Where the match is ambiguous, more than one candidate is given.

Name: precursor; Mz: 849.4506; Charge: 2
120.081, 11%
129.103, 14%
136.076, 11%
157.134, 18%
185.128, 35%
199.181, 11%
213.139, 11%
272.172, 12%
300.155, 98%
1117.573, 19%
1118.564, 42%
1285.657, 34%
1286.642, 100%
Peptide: ALDLPAPFAAEQDLAR [probable, 90%]
Modifications: none
Formula: C76H120N20O24
Precursor mass error: +4.8 ppm
Cleavages seen: 4 of 15
Measured neutral mass: 1696.887 Da
Peak assignments: 120.08 imm(F), 157.13 a2, 185.13 b2, 300.16 b3, 1117.57 y10, 1285.66 y12

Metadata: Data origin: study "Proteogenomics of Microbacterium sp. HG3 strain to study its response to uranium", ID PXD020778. The sample was taken from Microbacterium sp. The sample: strain: HG3. Cleaved with trypsin. Mass spectrometer: Q Exactive HF.